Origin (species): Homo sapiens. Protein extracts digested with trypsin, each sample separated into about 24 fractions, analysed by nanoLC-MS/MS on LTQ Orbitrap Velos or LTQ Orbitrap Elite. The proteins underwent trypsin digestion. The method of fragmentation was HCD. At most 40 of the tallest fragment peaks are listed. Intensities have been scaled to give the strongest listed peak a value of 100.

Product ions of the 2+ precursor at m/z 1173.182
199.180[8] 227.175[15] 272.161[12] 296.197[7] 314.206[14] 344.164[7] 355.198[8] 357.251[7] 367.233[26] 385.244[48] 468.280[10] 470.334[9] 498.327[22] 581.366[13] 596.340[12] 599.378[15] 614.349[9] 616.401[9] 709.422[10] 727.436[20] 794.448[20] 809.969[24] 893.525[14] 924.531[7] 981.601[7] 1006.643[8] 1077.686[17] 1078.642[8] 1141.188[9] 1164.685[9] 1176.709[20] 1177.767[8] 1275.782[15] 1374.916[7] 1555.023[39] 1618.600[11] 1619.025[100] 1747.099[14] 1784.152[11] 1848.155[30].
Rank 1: ILSAITQPM(ox)VVVAIVGLYRTGK
ID confidence: probable, 90%
Also possible: none close
Bonds covered: 10 of 21
Protein's organism: Homo sapiens
Neutral mass: 2344.349 Da
Matched peaks:
199.180[8][a2] 227.175[15][b2] 272.161[12][internal-LSA] 296.197[7][b3-H2O] 314.206[14][b3] 344.164[7][internal-PM(ox)V] 355.198[8][?] 357.251[7][a4] 367.233[26][b4-H2O] 385.244[48][b4] 468.280[10][?] 470.334[9][a5] 498.327[22][b5] 581.366[13][b6-H2O] 596.340[12][?] 599.378[15][b6] 614.349[9][?] 616.401[9][?] 709.422[10][b7-H2O] 727.436[20][b7] 794.448[20][y7] 809.969[24][y15 2+] 893.525[14][y8] 924.531[7][y17 2+] 981.601[7][?] 1006.643[8][?] 1077.686[17][?] 1078.642[8][?] 1141.188[9][precursor-CH4SO 2+] 1164.685[9][precursor-NH3 2+] 1176.709[20][y11] 1177.767[8][?] 1275.782[15][y12] 1374.916[7][?] 1555.023[39][?] 1618.600[11][?] 1619.025[100][?] 1747.099[14][?] 1784.152[11][?] 1848.155[30][?].